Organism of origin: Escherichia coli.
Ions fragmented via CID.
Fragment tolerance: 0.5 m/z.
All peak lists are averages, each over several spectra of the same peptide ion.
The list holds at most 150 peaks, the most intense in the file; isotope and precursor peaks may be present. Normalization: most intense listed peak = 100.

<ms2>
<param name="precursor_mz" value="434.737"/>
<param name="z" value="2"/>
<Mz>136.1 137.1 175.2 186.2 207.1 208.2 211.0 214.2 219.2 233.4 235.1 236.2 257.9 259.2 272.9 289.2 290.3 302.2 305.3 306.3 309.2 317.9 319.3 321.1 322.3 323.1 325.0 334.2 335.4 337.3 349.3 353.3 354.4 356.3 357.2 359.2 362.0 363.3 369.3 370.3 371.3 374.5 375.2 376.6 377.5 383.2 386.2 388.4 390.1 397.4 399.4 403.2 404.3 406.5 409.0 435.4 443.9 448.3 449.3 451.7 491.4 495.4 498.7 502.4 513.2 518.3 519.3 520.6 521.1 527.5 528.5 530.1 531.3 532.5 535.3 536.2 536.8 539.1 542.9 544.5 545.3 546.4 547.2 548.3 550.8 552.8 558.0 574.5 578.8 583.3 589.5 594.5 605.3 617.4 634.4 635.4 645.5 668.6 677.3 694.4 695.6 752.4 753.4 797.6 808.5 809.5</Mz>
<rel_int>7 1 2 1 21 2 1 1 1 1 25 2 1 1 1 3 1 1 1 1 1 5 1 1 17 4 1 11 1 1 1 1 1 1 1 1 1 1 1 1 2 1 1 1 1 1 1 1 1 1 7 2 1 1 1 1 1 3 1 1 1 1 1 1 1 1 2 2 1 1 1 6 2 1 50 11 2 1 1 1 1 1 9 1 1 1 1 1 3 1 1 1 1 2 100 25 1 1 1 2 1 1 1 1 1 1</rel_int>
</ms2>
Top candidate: AYVNVFR - 99%
Molecular formula: C41H61N11O10
Theoretical neutral mass: 867.4603 Da
Explained intensity: 79%
Bonds covered: 6 of 6
Protein: Glutamate/aspartate import permease protein GltK (gltK, P0AER5)
Location: 58-64
Taxon: Escherichia coli
Ions assigned: 175.2 y1, 322.3 y2, 535.3 y4, 634.4 y5, 317.9 y5²⁺, 399.4 y6²⁺, 235.1 b2, 334.2 b3, 448.3 b4, 547.2 b5, 403.2 y3-H2O, 207.1 a2, 136.1 Y immonium, 449.3 b4+i, 536.2 y4+i, 548.3 b5+i, 635.4 y5+i